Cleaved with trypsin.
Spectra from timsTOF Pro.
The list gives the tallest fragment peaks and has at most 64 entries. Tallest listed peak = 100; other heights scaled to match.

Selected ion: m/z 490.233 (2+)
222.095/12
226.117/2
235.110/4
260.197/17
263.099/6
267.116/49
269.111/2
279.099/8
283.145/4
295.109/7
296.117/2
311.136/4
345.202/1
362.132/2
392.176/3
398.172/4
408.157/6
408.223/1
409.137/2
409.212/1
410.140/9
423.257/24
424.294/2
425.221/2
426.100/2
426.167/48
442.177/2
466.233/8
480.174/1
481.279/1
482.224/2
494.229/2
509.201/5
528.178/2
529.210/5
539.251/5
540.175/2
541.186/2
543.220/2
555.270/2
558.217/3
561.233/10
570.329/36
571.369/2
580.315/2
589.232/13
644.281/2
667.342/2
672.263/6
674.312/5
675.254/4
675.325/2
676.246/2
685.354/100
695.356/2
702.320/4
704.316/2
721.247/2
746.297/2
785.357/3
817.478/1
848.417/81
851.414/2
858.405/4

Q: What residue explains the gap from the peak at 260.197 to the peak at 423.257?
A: The gap is 163.060, which matches tyrosine (Y), residue mass 163.063.

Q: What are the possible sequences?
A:
1) MYDFYLK - 0.99

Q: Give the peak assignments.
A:
260.197,y2
267.116,a2
279.099,YD internal
283.145,FY-CO internal
295.109,b2
311.136,FY internal
410.140,b3
423.257,y3
426.167,YDF internal
539.251,DFYL internal
570.329,y4
589.232,YDFY internal
667.342,y5-H2O
685.354,y5
848.417,y6